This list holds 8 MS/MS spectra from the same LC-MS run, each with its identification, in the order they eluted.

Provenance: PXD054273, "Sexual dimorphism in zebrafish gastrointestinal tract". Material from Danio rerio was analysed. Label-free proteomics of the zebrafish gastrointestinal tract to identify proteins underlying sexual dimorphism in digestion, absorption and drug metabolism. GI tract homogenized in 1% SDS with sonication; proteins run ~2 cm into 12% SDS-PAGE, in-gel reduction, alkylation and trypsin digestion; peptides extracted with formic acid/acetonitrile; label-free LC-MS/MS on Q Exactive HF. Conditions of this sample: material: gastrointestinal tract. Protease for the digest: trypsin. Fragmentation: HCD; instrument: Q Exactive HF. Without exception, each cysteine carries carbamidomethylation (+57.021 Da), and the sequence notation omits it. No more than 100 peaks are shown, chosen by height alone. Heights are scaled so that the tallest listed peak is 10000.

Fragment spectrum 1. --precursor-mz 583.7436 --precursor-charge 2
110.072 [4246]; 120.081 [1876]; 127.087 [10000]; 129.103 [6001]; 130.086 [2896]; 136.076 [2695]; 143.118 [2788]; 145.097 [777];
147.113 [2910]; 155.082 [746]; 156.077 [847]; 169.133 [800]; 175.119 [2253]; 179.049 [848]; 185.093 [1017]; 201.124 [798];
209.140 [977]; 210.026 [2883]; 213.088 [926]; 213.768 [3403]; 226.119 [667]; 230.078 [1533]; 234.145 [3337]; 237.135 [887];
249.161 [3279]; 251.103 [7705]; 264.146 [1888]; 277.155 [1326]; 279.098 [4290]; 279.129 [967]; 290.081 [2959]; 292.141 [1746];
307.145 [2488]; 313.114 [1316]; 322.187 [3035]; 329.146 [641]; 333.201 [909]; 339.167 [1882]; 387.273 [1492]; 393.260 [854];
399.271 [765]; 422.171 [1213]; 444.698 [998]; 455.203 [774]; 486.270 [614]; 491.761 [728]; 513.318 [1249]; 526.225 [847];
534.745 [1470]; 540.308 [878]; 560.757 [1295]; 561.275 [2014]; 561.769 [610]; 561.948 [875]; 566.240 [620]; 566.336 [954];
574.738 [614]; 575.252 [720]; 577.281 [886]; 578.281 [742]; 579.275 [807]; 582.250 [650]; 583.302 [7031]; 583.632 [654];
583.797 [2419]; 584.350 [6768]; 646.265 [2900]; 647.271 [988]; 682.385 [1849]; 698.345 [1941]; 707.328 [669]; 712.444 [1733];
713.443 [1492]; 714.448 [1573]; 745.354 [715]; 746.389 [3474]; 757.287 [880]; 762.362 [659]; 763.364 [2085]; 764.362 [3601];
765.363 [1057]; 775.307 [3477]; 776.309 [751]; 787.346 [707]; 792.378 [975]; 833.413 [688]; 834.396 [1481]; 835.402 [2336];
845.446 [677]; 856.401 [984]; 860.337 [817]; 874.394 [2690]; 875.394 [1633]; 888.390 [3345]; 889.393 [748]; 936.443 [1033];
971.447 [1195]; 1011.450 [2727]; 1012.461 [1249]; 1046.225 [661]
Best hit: DYLESHDCK
How sure: very high
Calculated mass: 1165.4710 Da | Intensity explained: 28% | Bond coverage: 7 of 8
Peak annotations: [(110.072, "imm H"), (129.103, "y1-H2O"), (130.086, "y1-NH3"), (136.076, "imm Y"), (147.113, "y1"), (251.103, "a2"), (279.098, "b2"), (307.145, "y2"), (422.171, "y3"), (444.698, "y7²⁺"), (526.225, "y8²⁺"), (574.738, "p-H2O²⁺"), (646.265, "y5"), (647.271, "y5 M+1"), (757.287, "y6-H2O"), (775.307, "y6"), (776.309, "y6 M+1"), (860.337, "b7"), (888.390, "y7"), (889.393, "y7 M+1")]

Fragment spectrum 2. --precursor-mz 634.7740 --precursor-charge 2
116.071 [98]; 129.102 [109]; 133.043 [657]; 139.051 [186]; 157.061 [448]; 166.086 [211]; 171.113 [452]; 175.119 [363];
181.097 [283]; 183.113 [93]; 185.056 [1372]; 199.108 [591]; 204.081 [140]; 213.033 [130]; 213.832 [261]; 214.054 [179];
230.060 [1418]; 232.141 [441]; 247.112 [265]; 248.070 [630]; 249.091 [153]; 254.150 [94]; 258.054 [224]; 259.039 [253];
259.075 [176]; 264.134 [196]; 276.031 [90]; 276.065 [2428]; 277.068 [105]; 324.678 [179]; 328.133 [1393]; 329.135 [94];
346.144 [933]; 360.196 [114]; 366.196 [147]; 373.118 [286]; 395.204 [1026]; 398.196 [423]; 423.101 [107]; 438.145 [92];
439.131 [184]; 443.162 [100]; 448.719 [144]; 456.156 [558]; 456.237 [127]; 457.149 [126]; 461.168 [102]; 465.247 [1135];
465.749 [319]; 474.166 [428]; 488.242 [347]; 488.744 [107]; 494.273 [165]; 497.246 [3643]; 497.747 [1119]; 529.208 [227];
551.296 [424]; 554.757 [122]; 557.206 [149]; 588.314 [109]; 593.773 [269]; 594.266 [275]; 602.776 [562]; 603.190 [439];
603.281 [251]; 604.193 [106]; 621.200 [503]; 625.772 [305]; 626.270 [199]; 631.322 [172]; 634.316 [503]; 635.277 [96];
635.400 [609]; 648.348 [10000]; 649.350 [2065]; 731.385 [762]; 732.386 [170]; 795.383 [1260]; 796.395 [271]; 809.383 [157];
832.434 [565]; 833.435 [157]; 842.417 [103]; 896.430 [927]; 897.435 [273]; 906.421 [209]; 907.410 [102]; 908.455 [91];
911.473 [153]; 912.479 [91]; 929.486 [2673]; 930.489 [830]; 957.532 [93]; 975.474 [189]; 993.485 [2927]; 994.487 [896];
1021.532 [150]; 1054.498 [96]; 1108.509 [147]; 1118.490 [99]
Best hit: CDPTM[+15.9949]PGVYGR
How sure: very high
Calculated mass: 1267.5325 Da | Intensity explained: 82% | Bond coverage: 10 of 10
Peak annotations: [(133.043, "a1"), (171.113, "internal PT-CO"), (175.119, "y1"), (181.097, "internal PT-H2O"), (199.108, "internal PT"), (232.141, "y2"), (248.070, "a2"), (249.091, "internal TM[+15.9949]"), (254.150, "internal PGV"), (258.054, "b2-H2O"), (276.065, "b2"), (277.068, "b2 M+1"), (324.678, "y6²⁺"), (328.133, "internal PTM[+15.9949]-H2O"), (329.135, "internal PTM[+15.9949]-H2O M+1"), (346.144, "internal PTM[+15.9949]"), (366.196, "y7-CH4SO²⁺"), (373.118, "b3"), (395.204, "y3"), (398.196, "y7²⁺"), (448.719, "y8²⁺"), (456.156, "b4-H2O"), (461.168, "internal DPTM[+15.9949]"), (465.247, "y9-CH4SO²⁺"), (465.749, "y9-CH4SO²⁺ M+1"), (474.166, "b4"), (488.242, "y9-H2O²⁺"), (488.744, "y9-H2O²⁺ M+1"), (494.273, "y4"), (497.246, "y9²⁺"), (497.747, "y9²⁺ M+1"), (551.296, "y5"), (554.757, "y10²⁺"), (557.206, "b5-CH4SO"), (602.776, "p-CH4SO²⁺"), (603.190, "b5-H2O"), (603.281, "p-CH4SO²⁺ M+1"), (604.193, "b5-H2O M+1"), (621.200, "b5"), (625.772, "p-H2O²⁺"), (626.270, "p-H2O²⁺ M+1"), (631.322, "y6-NH3"), (648.348, "y6"), (649.350, "y6 M+1"), (731.385, "y7-CH4SO"), (732.386, "y7-CH4SO M+1"), (795.383, "y7"), (832.434, "y8-CH4SO"), (833.435, "y8-CH4SO M+1"), (896.430, "y8"), (897.435, "y8 M+1"), (929.486, "y9-CH4SO"), (930.489, "y9-CH4SO M+1"), (975.474, "y9-H2O"), (993.485, "y9"), (994.487, "y9 M+1"), (1108.509, "y10")]

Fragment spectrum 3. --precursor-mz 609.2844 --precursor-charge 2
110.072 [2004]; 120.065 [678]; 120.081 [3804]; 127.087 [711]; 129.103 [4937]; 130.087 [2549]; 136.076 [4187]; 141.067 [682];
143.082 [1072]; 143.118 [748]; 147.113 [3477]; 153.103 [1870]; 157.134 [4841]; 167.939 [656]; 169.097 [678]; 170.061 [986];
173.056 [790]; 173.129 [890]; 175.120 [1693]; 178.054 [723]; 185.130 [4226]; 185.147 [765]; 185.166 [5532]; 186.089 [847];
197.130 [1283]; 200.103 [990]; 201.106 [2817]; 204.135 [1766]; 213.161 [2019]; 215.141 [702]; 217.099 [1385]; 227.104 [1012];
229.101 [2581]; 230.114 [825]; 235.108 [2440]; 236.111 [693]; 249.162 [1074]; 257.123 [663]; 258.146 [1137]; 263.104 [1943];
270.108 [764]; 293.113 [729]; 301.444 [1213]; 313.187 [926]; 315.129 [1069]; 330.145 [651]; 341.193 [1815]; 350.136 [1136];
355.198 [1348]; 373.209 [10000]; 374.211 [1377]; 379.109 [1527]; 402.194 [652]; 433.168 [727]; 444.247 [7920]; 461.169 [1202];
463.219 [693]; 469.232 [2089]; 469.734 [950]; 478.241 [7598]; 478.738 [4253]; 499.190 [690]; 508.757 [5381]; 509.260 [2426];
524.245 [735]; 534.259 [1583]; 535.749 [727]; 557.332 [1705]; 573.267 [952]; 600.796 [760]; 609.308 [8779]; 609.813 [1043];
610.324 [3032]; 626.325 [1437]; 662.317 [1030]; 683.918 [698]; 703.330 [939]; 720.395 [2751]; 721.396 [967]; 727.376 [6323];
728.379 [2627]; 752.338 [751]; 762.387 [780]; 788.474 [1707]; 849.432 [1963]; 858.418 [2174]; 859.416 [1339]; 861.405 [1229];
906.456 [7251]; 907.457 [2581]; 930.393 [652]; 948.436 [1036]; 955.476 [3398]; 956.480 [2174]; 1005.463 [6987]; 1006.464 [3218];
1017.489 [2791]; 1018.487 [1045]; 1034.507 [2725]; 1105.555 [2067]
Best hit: FDPMTGEVHGK
How sure: very high
Calculated mass: 1216.5547 Da | Intensity explained: 29% | Bond coverage: 8 of 10
Peak annotations: [(110.072, "imm H"), (120.081, "imm F"), (129.103, "y1-H2O"), (130.087, "y1-NH3"), (147.113, "y1"), (204.135, "y2"), (235.108, "a2"), (236.111, "a2 M+1"), (263.104, "b2"), (341.193, "y3"), (469.232, "y9-H2O²⁺"), (469.734, "y9-H2O²⁺ M+1"), (478.241, "y9²⁺"), (478.738, "y9²⁺ M+1"), (535.749, "y10²⁺"), (626.325, "y6"), (727.376, "y7"), (728.379, "y7 M+1"), (858.418, "y8"), (859.416, "y8 M+1"), (955.476, "y9"), (956.480, "y9 M+1")]
Probable co-eluting peptide: LAQGEYIAPEK, 2+, precursor 609.82. Ions: b2 185.130, b3 313.187, y3 373.209, y4 444.247, y5 557.332, b6 662.317, y6 720.395, y8 906.456, y10 1105.555

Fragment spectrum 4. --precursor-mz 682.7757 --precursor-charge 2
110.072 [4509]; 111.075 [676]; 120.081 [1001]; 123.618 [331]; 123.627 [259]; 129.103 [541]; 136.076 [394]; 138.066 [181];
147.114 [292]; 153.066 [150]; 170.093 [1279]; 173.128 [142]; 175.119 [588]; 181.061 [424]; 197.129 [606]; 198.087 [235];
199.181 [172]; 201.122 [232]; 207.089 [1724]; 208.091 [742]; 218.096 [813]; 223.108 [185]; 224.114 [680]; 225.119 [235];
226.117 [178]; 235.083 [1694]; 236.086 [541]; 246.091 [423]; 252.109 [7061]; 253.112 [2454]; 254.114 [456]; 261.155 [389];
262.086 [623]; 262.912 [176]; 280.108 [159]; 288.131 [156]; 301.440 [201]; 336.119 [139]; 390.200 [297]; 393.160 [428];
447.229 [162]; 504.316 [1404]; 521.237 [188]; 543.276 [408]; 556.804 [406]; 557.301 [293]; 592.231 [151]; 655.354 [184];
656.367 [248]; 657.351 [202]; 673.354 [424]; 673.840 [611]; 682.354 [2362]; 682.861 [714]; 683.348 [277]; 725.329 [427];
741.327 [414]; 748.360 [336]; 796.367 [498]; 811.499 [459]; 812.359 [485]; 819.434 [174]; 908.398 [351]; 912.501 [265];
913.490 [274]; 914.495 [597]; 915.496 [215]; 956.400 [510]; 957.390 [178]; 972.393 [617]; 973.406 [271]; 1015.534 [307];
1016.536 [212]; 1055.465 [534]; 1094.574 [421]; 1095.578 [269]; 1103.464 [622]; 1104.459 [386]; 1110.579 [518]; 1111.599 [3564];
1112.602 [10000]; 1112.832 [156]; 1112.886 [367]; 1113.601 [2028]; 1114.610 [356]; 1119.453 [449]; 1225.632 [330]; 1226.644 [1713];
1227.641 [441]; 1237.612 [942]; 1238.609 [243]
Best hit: NMFCAGFM[+15.9949]EGGK
How sure: high
Calculated mass: 1363.5359 Da | Intensity explained: 11% | Bond coverage: 7 of 11
Peak annotations: [(120.081, "imm F"), (129.103, "y1-H2O"), (147.114, "y1"), (218.096, "a2"), (246.091, "b2"), (261.155, "y3"), (390.200, "y4"), (393.160, "b3"), (741.327, "y7"), (748.360, "y8-CH4SO"), (812.359, "y8"), (908.398, "y9-CH4SO"), (972.393, "y9"), (1055.465, "y10-CH4SO"), (1119.453, "y10")]

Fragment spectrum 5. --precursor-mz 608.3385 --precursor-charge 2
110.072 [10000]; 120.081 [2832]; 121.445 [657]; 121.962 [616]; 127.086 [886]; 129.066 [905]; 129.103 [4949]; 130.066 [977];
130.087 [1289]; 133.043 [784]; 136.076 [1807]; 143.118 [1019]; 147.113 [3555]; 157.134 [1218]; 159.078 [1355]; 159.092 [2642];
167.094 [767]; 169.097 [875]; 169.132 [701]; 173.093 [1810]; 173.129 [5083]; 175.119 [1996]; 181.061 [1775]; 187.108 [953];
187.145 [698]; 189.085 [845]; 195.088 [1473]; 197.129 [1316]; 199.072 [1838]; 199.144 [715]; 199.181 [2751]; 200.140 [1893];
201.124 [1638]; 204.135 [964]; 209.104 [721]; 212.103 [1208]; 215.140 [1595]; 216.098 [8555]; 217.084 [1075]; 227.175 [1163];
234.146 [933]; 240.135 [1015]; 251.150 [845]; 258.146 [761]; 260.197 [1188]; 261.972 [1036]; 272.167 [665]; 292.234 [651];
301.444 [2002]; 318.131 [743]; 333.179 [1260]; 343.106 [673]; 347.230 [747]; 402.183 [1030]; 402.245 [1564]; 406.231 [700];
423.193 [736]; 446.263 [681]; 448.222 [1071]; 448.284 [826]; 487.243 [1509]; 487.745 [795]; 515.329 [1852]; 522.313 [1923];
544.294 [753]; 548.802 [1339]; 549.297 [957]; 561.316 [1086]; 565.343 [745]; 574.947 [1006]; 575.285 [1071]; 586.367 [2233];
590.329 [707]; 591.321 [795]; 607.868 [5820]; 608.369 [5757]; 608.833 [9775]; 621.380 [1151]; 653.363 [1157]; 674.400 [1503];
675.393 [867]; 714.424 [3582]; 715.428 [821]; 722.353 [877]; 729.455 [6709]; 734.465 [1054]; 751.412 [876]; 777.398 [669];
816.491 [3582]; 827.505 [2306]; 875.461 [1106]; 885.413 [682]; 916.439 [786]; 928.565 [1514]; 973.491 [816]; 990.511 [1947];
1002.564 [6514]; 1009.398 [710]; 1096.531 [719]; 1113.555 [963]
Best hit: ASETLQAIINR
How sure: high
Calculated mass: 1214.6619 Da | Intensity explained: 10% | Bond coverage: 8 of 10
Peak annotations: [(159.078, "b2"), (175.119, "y1"), (402.245, "y3"), (515.329, "y4"), (586.367, "y5"), (714.424, "y6"), (715.428, "y6 M+1"), (827.505, "y7"), (928.565, "y8")]
Probable co-eluting peptide: HGPVGLIHVDAHADTSDM[+15.9949]ILGEK, 4+, precursor 607.80. Ions: y1 147.113, b2 195.088, y3 333.179, y4 446.263, b6 561.316, b7 674.400

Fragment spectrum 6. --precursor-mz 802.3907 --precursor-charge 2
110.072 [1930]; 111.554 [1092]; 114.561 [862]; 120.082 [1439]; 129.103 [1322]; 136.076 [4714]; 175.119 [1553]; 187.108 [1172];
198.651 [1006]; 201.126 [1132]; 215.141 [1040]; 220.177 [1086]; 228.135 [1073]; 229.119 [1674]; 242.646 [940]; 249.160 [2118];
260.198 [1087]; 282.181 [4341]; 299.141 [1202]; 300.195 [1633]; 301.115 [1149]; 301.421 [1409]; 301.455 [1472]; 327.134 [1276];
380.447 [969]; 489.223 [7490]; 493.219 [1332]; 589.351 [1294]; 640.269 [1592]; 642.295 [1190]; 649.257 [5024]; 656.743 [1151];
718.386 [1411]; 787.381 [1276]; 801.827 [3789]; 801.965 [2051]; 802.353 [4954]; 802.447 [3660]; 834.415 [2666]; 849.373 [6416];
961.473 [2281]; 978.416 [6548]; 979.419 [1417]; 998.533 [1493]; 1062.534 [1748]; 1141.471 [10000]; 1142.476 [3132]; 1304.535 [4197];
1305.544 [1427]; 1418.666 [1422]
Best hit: QGDQLDILVENM[+15.9949]GR
How sure: high
Calculated mass: 1602.7672 Da | Intensity explained: 8% | Bond coverage: 5 of 13
Peak annotations: [(175.119, "y1"), (301.115, "b3"), (493.219, "y4"), (834.415, "y7"), (998.533, "y9-CH4SO"), (1062.534, "y9")]
Probable co-eluting peptide: VSLYYESLCPGCR, 2+, precursor 802.37. Ions: b2 187.108, b3 300.195, y4 489.223, y5 649.257, y7 849.373, y8 978.416, y9 1141.471, y10 1304.535

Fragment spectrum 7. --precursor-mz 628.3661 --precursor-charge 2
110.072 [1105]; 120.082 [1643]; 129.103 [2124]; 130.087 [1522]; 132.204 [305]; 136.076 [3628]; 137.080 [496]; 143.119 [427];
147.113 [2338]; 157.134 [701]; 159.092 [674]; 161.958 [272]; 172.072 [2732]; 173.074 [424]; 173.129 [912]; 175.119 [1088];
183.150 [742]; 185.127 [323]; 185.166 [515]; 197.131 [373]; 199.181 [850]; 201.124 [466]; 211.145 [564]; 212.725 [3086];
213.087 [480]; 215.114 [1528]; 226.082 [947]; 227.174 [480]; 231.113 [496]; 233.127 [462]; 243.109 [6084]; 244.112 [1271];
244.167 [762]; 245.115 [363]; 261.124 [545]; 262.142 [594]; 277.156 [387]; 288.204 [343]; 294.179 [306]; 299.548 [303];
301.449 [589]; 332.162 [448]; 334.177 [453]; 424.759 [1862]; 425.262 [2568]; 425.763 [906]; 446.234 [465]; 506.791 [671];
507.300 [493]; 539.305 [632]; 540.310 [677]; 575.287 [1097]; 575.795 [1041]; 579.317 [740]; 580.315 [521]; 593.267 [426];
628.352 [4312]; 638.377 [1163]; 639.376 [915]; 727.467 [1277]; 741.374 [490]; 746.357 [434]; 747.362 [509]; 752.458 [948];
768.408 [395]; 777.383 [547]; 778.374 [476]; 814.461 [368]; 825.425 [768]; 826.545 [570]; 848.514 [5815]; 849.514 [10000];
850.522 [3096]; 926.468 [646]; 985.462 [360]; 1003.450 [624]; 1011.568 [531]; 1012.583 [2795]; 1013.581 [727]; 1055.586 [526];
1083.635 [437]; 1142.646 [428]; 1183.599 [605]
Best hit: LSDNVGLISLPK
How sure: high
Calculated mass: 1254.7184 Da | Intensity explained: 11% | Bond coverage: 6 of 11
Peak annotations: [(129.103, "y1-H2O"), (130.087, "y1-NH3"), (147.113, "y1"), (173.129, "a2"), (201.124, "b2"), (244.167, "y2"), (727.467, "y7"), (826.545, "y8"), (1142.646, "y11")]

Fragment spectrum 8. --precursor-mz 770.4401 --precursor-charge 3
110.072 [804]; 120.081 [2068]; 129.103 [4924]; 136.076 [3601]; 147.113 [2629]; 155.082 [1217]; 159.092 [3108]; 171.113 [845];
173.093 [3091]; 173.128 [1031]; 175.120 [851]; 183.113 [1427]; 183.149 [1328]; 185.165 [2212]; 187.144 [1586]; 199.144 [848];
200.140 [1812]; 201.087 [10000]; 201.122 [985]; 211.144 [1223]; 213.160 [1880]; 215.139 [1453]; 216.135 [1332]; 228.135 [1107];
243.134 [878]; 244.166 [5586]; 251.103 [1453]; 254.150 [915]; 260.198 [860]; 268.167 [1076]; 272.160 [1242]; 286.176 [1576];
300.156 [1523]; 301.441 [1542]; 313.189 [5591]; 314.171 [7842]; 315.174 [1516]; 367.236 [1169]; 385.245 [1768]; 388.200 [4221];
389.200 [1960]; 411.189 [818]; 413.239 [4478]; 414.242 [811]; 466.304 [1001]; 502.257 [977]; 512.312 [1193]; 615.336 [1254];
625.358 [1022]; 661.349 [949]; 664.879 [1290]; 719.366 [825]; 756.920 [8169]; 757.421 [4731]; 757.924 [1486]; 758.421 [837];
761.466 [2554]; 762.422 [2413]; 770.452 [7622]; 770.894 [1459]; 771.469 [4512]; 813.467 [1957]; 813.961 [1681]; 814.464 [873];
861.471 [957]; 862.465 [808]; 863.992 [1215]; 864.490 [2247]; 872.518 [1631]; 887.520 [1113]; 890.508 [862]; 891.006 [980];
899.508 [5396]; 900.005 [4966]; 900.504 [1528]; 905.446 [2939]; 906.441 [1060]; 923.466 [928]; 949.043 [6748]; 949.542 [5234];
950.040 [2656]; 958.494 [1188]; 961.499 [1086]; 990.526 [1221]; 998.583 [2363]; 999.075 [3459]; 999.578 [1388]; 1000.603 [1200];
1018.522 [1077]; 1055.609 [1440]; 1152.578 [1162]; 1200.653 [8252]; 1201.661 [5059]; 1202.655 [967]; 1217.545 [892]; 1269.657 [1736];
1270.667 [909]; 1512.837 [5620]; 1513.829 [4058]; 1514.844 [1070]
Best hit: AEIVVATLPSKPIEVFIEEPK
How sure: very high
Calculated mass: 2308.2930 Da | Intensity explained: 67% | Bond coverage: 15 of 20
Peak annotations: [(120.081, "imm F"), (129.103, "y1-H2O"), (147.113, "y1"), (171.113, "internal VA"), (173.093, "a2"), (183.149, "internal LP-CO"), (185.165, "internal IV-CO"), (187.144, "internal TL-CO"), (199.144, "internal VV"), (201.087, "b2"), (211.144, "internal LP"), (213.160, "internal IV"), (215.139, "internal TL"), (216.135, "internal SK"), (243.134, "internal EI"), (244.166, "y2"), (254.150, "internal VAT-H2O"), (272.160, "internal VAT"), (286.176, "a3"), (313.189, "internal PSK"), (314.171, "b3"), (315.174, "b3 M+1"), (385.245, "a4"), (413.239, "b4"), (414.242, "b4 M+1"), (502.257, "y4"), (512.312, "b5"), (615.336, "y5"), (664.879, "y11²⁺"), (756.920, "y13²⁺"), (757.421, "y13²⁺ M+1"), (757.924, "y13²⁺ M+2"), (758.421, "y13²⁺ M+3"), (813.467, "y14²⁺"), (813.961, "y14²⁺ M+1"), (814.464, "y14²⁺ M+2"), (861.471, "y7"), (863.992, "y15²⁺"), (864.490, "y15²⁺ M+1"), (890.508, "y16-H2O²⁺"), (891.006, "y16-H2O²⁺ M+1"), (899.508, "y16²⁺"), (900.005, "y16²⁺ M+1"), (900.504, "y16²⁺ M+2"), (949.043, "y17²⁺"), (949.542, "y17²⁺ M+1"), (950.040, "y17²⁺ M+2"), (990.526, "y8"), (998.583, "y18²⁺"), (1200.653, "y10"), (1201.661, "y10 M+1"), (1202.655, "y10 M+2"), (1512.837, "y13"), (1513.829, "y13 M+1"), (1514.844, "y13 M+2")]